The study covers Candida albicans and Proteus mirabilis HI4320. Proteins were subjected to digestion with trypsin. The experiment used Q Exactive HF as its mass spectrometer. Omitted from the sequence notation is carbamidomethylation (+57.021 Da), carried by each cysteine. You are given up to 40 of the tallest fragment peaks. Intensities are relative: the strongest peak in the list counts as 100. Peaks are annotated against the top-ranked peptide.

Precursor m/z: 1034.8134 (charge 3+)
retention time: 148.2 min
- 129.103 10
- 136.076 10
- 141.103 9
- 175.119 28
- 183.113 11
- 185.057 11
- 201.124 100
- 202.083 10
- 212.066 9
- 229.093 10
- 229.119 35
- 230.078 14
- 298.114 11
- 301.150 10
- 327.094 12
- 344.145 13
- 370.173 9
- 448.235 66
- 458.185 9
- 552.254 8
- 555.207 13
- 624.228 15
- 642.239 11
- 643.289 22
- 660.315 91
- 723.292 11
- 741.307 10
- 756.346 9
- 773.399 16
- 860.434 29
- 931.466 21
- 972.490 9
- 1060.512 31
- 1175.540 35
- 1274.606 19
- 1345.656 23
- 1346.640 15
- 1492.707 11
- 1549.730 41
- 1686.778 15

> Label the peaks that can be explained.
175.119 (y1), 201.124 (a2), 202.083 (int(NS)), 229.093 (int(NN)), 229.119 (b2), 230.078 (int(DN)), 301.150 (int(NSV)), 344.145 (b3), 448.235 (y3), 458.185 (b4), 555.207 (b5-17), 642.239 (b6-17), 643.289 (y5-17), 660.315 (y5), 741.307 (b7-17), 773.399 (y6), 860.434 (y7), 931.466 (y8), 1060.512 (y9), 1175.540 (y10), 1274.606 (y11), 1345.656 (y12), 1492.707 (y13), 1549.730 (y14), 1686.778 (y15)

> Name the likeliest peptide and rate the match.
{"DLDNNSVMITAQNHGFAVDEASLPDCLR": "secure"}

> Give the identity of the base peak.
Peak m/z 201.124 -> a2: the first 2 residues (DL), charge 1+, minus CO.

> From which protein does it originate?
Carbamoyl phosphate synthase small chain (carA, B4F2U0, Proteus mirabilis), residues 299 to 326.